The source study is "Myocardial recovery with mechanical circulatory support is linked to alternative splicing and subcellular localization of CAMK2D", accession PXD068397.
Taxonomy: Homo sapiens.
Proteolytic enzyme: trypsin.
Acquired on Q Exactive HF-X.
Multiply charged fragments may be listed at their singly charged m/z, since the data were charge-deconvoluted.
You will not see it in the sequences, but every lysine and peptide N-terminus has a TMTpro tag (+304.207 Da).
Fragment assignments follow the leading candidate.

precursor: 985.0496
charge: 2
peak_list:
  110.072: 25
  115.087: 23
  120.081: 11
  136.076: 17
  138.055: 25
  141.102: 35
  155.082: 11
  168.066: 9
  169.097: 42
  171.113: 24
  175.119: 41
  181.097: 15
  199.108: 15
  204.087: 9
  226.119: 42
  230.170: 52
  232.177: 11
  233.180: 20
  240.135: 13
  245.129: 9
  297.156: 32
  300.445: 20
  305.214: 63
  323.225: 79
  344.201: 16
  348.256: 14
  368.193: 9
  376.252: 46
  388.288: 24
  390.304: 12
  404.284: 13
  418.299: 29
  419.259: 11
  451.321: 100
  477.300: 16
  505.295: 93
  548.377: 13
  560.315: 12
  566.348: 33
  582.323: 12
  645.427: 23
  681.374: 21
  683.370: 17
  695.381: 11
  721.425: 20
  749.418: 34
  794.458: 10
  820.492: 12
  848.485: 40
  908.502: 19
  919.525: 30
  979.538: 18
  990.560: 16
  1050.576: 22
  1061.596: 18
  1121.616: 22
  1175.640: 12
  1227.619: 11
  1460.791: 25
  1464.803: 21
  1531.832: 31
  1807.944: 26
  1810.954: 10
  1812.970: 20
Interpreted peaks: 451.321 (y(1)); 566.348 (y(2)); 681.374 (y(3)); 794.458 (y(4)); 908.502 (y(5)); 979.538 (y(6)); 1050.576 (y(7)); 1121.616 (y(8)); 1464.803 (y(11)); 376.252 (b(1)); 505.295 (b(2)); 749.418 (b(4)); 848.485 (b(5)); 919.525 (b(6)); 990.560 (b(7)); 1061.596 (b(8)); 1175.640 (b(9)); 348.256 (a(1)); 477.300 (a(2)); 721.425 (a(4)); 820.492 (a(5)); 120.081 (immonium F); 305.214 (tag ion)
Sequences that fit:
1) AQ(deam)PFVAAANIDDK [0.99]
Chemical formula: C76[13C]14H143N17[15N]4O27
Calculated mass: 1968.0813 Da
Precursor error: +1.7 ppm
Share of listed intensity explained: 43%
Backbone bonds with an ion: 11 of 12
Observed mass: 1968.085 Da